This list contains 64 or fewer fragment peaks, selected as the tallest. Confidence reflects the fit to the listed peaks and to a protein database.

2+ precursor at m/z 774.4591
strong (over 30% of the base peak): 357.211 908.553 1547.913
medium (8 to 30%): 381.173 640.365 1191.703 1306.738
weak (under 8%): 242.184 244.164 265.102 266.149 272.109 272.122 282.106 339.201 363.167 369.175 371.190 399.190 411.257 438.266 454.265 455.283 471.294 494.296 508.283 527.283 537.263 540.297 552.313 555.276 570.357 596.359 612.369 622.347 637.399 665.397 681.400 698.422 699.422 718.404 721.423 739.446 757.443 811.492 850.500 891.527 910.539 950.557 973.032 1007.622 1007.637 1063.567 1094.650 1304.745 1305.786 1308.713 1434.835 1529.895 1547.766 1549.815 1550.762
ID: LKDPSVPIQVNLPK, probability 99%
Formula: C71H122N18O20
Calculated monoisotopic mass: 1546.9083 Da
Mass error: -3.0 ppm
Bond coverage: 11 of 13
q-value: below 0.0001
Organism: Caulobacter vibrioides
Neutral mass: 1546.904 Da
Residues the ladder does not order: N11-L12, P13-K14
Peak labels: 242.184 b2, 244.164 y2, 339.201 b3-H2O, 357.211 b3, 438.266 internal VPIQ, 454.265 b4, 471.294 y4, 494.296 internal PSVPI, 552.313 internal PIQVN, 570.357 y5, 596.359 y11(2+), 612.369 a6, 622.347 b6-H2O, 640.365 b6, 665.397 internal PIQVNL, 681.400 y6-NH3, 698.422 y6, 811.492 y7, 850.500 b8, 891.527 y8-NH3, 908.553 y8, 1007.622 y9, 1094.650 y10, 1191.703 y11, 1304.745 b12, 1306.738 y12, 1434.835 y13, 1547.913 parent

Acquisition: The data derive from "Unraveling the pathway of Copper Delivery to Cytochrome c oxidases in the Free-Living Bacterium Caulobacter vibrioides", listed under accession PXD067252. organism=Caulobacter vibrioides NA1000. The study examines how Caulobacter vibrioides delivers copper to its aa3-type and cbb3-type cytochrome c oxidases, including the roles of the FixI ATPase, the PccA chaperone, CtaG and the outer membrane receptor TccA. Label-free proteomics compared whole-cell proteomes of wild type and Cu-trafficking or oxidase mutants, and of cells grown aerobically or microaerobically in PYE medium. Recorded for this sample: strain: NA1000; material: whole cells. The digest was prepared with trypsin. Measured on timsTOF Pro.